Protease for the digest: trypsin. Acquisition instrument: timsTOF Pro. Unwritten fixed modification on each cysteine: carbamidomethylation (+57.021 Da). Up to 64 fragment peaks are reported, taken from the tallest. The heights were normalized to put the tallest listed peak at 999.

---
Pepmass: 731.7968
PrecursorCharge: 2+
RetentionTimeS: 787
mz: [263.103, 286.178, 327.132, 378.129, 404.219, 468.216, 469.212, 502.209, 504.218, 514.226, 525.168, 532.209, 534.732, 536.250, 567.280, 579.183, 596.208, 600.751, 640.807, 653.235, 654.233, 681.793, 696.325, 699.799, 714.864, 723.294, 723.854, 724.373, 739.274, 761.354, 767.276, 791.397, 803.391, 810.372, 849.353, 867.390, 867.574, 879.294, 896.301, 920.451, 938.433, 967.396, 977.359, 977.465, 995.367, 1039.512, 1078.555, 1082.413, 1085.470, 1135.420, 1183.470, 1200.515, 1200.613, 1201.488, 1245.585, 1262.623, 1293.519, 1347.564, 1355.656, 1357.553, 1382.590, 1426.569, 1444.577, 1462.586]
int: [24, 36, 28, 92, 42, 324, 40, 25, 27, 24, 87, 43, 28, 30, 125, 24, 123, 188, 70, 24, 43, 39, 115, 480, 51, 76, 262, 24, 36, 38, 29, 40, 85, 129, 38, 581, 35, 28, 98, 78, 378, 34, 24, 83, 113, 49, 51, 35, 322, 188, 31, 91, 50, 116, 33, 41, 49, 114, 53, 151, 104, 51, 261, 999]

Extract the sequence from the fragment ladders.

With a charge of 2+, the precursor at m/z 731.7968 amounts to 1461.579 Da as a neutral molecule.

y ladder, read from the C-terminal end, beginning with water plus a proton (19.018):
y? 468.216: +449.198 = a gap (residues unknown)
y? 567.280: +99.064 = V
y? 696.325: +129.045 = E
y? 810.372: +114.047 = N
y? 867.390: +57.018 = G
y? 938.433: +71.043 = A
y? 1085.470: +147.037 = M(+15.99)
y? 1200.515: +115.045 = D
y? 1347.564: +147.049 = F
The gap from the last y ion to the whole peptide (MH+) is 115.02, which corresponds to D

From the N-terminus, the b series, with one proton (1.007) as its origin:
b2 263.103: +262.096 = a gap that may be D + F, or M + M (this step gives no order)
b3 378.129: +115.026 = D
b4 525.168: +147.039 = M(+15.99)
b5 596.208: +71.040 = A
b6 653.235: +57.027 = G
b7 767.276: +114.041 = N
b8 896.301: +129.025 = E
b9 995.367: +99.066 = V
b10 1082.413: +87.046 = S
Delta (MH+ - H2O - last b): 362.16 = a gap (residues unknown)

These singly charged ions give only part of the sequence: DFDM(ox)AGNEVS(362.16 Da).

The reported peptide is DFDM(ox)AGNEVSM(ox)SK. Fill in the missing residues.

362.16 Da is M(ox)SK, whose residues add up to 362.162.
Total: 1461.575 Da calculated, 1461.579 Da from the precursor.

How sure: 0.99
Matched peaks: 263.103 (b2); 378.129 (b3); 404.219 (y4-64); 468.216 (y4); 525.168 (b4); 532.209 (b5-64); 534.732 (y10-17(2+)); 567.280 (y5); 596.208 (b5); 600.751 (y11(2+)); 653.235 (b6); 696.325 (y6); 699.799 (p-64(2+)); 723.294 (p-17(2+)); 739.274 (a7); 767.276 (b7); 803.391 (y8-64); 810.372 (y7); 867.390 (y8); 879.294 (b8-17); 896.301 (b8); 938.433 (y9); 977.359 (b9-18); 995.367 (b9); 1082.413 (b10); 1085.470 (y10); 1183.470 (y11-17); 1200.515 (y11); 1347.564 (y12); 1462.586 (p)